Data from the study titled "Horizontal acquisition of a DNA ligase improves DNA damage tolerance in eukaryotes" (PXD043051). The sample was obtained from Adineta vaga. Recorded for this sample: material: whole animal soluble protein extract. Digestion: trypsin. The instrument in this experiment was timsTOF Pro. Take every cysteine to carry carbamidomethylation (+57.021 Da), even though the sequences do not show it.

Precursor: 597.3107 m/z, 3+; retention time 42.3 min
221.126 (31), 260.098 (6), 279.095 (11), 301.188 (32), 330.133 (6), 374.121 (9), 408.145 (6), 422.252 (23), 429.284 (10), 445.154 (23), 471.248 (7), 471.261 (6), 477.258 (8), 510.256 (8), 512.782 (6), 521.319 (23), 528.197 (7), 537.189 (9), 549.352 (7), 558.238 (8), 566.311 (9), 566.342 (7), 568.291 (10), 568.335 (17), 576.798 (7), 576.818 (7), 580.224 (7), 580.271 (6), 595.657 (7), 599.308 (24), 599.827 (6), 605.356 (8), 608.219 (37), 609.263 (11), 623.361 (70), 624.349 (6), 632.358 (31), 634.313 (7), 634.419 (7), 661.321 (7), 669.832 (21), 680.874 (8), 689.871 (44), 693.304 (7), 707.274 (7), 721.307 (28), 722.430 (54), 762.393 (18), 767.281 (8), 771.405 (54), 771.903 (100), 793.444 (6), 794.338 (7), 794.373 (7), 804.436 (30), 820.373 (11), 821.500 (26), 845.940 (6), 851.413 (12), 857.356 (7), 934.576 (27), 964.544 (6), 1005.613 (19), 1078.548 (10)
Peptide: TFYDEEALVVGHKPGK
Reliability: near certain
Theoretical neutral mass: 1788.9046 Da; Matched intensity: 57%; Precursor neutral mass: 1788.910 Da
Annotated peaks:
* 301.188 = y3
* 429.284 = y4
* 566.342 = y5
* 623.361 = y6
* 722.430 = y7
* 821.500 = y8
* 934.576 = y9
* 1005.613 = y10
* 632.358 = y12(2+)
* 689.871 = y13(2+)
* 771.405 = y14(2+)
* 680.874 = y13-H2O(2+)
* 762.393 = y14-H2O(2+)
* 767.281 = b6-H2O
* 221.126 = a2
* 330.133 = EEA internal
* 374.121 = DEE internal
* 422.252 = VGHK internal
* 445.154 = DEEA internal
* 771.903 = y14(2+) iso1